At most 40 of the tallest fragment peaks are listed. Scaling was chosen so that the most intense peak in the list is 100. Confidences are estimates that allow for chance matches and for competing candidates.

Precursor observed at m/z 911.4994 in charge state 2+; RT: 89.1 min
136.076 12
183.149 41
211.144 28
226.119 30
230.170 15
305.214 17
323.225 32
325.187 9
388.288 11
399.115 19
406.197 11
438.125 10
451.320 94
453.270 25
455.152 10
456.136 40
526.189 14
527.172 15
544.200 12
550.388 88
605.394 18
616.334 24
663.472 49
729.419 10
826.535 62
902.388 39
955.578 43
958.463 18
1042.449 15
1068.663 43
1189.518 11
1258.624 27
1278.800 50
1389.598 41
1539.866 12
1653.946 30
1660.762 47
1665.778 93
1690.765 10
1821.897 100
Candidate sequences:
1. QDDGGAPILEYIVK(+304.21) (confidence 99%)
Chemical formula: C76[13C]7H133N17[15N]2O26 | Calculated mass: 1820.9845 Da | Bonds covered: 7 of 13 | Protein: Neural cell adhesion molecule 2 (Ncam2, Q6RKB3) | Residues whose order the peaks leave open: Q1-A6, P7-I8
Explained peaks: 451.320 y1 +K(+304.21); 550.388 y2 +V; 663.472 y3 +I; 826.535 y4 +Y; 955.578 y5 +E; 1068.663 y6 +L; 1278.800 y8 +PI; 544.200 b6; 399.115 b4-17; 455.152 b5-18; 456.136 b5-17; 526.189 b6-18; 527.172 b6-17; 183.149 internal PI-28; 211.144 internal PI; 226.119 internal GAP; 406.197 internal LEY; 453.270 internal PILE; 616.334 internal PILEY; 729.419 internal PILEYI; 136.076 Y immonium; 305.214 tag ion

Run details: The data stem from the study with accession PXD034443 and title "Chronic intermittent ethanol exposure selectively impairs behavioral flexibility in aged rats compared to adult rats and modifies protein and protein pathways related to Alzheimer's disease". The sample is from Rattus norvegicus. Sample details: material: hippocampus; time: young adult (8 weeks old at start); tmt mix: ethanol gavage and water gavage rats; fraction: 18. enzyme=trypsin. Instrument used: Q Exactive HF.